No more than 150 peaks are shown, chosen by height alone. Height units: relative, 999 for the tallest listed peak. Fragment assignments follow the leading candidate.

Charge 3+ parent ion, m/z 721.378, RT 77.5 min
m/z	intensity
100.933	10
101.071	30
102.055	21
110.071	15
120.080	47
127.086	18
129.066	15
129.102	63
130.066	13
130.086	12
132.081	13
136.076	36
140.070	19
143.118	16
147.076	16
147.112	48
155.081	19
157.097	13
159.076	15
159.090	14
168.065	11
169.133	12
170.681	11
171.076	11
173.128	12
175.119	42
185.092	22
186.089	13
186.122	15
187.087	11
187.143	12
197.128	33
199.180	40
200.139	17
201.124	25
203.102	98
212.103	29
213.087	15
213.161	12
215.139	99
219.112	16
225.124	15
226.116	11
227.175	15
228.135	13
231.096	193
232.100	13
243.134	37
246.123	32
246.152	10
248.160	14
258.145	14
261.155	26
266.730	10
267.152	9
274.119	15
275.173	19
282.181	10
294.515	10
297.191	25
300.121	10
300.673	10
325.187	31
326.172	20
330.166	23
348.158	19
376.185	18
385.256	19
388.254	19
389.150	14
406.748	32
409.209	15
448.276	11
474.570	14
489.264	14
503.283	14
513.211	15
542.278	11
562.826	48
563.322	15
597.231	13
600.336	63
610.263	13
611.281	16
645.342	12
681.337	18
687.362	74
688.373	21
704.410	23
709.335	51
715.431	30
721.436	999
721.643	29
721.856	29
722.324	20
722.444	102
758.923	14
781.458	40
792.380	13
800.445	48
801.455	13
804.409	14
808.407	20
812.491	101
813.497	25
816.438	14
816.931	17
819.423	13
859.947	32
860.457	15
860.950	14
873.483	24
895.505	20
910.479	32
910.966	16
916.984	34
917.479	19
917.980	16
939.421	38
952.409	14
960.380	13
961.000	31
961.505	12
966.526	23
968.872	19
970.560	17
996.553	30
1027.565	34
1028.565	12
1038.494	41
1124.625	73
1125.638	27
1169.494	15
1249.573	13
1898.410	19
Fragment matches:
147.112 y1
275.173 y2
388.254 y3
503.283 y4
600.336 y5
300.673 y5(2+)
687.362 y6
800.445 y7
970.560 y9
1027.565 y10
1124.625 y11
562.826 y11(2+)
916.984 y17(2+)
966.526 y18(2+)
231.096 b2
330.166 b3
792.380 b7
939.421 b8
1038.494 b9
1249.573 b12
129.102 y1-H2O
130.086 y1-NH3
258.145 y2-NH3
895.505 y8-H2O
859.947 y16-NH3(2+)
213.087 b2-H2O
409.209 b4-H2O
645.342 b6-H2O
203.102 a2
212.103 int. PGG
228.135 int. GGL
300.121 int. SPD
325.187 int. PGGL
326.172 int. EVP
513.211 int. VHEM(+15.99)
610.263 int. PVHEM(+15.99)
709.335 int. PVHEM(+15.99)V
101.071 immonium Q
102.055 immonium E
110.071 immonium H
232.100 b2+i
563.322 y11(2+)+i
801.455 y7+i
917.479 y17(2+)+i
917.980 y17(2+)+2i
1028.565 y10+i
1125.638 y11+i
Proposed peptide: TEVPVHEM(+15.99)VPGGLLSPDLQK
Probability correct: 99%
Formula: C95H156N24O31S | Calculated mass: 2161.1089 Da | Bonds covered: 15 of 19 | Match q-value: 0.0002 | Protein match: Uncharacterized protein (AXG93_209s1180, A0A176VHK3) | Location: 579-598 | Precursor neutral mass: 2161.112 Da

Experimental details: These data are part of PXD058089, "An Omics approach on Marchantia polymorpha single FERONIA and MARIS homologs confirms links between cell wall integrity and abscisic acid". The biological source of the sample is Marchantia polymorpha. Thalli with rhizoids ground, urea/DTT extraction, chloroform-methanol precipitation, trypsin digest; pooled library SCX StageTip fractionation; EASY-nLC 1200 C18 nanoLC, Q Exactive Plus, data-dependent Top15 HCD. Conditions of this sample: run type: fraction series; material: thallus with rhizoids; pooled conditions: Tak-1, Tak-2, Mpfer-1, Mpmri-1; extract: strong cation exchange fractionation; fraction: SCX fraction 6. Protease: trypsin. Instrument used: Q Exactive Plus. Fragmentation used: HCD.